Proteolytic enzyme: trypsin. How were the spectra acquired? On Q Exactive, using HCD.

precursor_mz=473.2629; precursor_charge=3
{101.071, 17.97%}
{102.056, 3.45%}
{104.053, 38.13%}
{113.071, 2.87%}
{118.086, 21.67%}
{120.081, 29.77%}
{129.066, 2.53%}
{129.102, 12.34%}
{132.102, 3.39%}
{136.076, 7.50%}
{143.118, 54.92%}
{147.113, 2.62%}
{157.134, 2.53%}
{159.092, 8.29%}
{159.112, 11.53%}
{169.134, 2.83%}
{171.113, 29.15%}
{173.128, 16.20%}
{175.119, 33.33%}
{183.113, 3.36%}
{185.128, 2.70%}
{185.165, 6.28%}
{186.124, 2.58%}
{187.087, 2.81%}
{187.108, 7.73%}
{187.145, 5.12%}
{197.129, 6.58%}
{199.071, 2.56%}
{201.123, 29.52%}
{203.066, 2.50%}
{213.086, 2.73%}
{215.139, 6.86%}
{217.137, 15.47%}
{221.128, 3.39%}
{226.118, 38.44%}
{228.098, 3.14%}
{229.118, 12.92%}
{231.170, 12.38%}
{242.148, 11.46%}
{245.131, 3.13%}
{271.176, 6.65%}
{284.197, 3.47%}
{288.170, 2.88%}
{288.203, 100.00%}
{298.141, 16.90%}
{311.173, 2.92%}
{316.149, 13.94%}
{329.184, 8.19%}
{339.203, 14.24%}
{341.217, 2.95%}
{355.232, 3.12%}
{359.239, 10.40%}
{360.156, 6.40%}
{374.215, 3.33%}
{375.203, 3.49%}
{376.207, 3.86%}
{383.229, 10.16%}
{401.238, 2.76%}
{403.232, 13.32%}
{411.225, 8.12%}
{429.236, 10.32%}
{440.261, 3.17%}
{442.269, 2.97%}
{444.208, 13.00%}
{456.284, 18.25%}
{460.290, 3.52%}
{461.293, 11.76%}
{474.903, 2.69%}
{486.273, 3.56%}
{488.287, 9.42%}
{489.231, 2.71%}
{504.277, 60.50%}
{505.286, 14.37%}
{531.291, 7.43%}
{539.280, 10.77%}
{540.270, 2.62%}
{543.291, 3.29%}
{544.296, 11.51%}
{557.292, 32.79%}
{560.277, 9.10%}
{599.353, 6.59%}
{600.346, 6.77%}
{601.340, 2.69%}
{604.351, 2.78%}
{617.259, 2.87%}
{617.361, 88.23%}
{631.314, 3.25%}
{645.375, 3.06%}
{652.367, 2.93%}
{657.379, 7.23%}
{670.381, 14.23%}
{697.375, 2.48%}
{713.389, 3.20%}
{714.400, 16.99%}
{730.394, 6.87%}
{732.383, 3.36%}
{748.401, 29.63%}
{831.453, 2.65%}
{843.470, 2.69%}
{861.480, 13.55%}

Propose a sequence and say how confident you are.
* IDSLQLMLTDLR - 0.99

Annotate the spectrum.
288.203 y2 | 617.361 y5 | 504.277 y4 | 104.053 imm(M) | 175.119 y1 | 557.292 b5 | 748.401 y6 | 201.123 a2 | 101.071 imm(Q) | 298.141 b3-H2O | 217.137 int(LM-CO) | 670.381 b6 | 316.149 b3 | 861.480 y7 | 403.232 y3 | 444.208 int(DSLQ) | 229.118 b2 | 242.148 int(LQ) | 539.280 b5-H2O | 429.236 b4 | 329.184 int(SLQ) | 411.225 b4-H2O | 730.394 y6-H2O | 215.139 int(LT) | 271.176 y2-NH3 | 599.353 y5-H2O | 197.129 int(LT-H2O) | 187.145 int(LT-CO) | 486.273 int(LQLM) | 245.131 int(LM) | 355.232 int(LQL) | 652.367 b6-H2O | 311.173 int(SLQ-H2O) | 401.238 a4 | 843.470 y7-H2O | 540.270 b5-NH3 | 203.066 int(DS)

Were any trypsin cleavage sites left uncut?
None.